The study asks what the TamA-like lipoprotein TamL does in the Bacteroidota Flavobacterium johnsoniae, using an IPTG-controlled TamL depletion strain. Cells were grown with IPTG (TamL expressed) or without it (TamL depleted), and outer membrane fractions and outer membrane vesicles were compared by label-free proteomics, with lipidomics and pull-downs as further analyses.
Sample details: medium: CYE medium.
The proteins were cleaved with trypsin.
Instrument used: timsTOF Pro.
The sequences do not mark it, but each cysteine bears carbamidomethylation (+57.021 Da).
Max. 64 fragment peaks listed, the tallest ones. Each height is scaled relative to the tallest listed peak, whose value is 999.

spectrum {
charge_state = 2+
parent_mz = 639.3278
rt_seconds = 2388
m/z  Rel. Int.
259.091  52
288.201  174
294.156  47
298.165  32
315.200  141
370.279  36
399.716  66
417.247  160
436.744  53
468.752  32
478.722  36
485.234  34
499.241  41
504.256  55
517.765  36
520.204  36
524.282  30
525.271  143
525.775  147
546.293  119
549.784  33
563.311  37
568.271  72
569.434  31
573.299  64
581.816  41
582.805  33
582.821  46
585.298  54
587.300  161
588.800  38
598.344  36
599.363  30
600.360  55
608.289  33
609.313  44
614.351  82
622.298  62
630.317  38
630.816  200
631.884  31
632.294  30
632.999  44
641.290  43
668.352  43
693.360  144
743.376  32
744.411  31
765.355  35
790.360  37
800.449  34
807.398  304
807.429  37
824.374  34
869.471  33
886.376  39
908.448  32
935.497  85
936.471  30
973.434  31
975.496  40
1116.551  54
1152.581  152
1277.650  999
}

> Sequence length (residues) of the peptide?
Number of residues: 10.

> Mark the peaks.
288.20: y2
417.25: y3
546.29: y4
693.36: y5
807.40: y6
935.50: y7
525.27: y8++
581.82: y9++
585.30: b5
790.36: y6-NH3
573.30: y9-NH3++
568.27: b5-NH3
973.43: b8-NH3
630.32: parent-H2O++
630.82: parent-NH3++
1277.65: parent
504.26: int NKNF
520.20: int NFEE
525.78: y8++ isotope

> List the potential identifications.
DLNKNFEELR, probability 0.99

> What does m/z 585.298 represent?
You are looking at b5 at m/z 585.298, which corresponds to the first 5 residues (DLNKN), charge 1+.

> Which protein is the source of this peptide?
Outer membrane efflux protein (Fjoh_4293, A5FBX4), residues 395 to 404.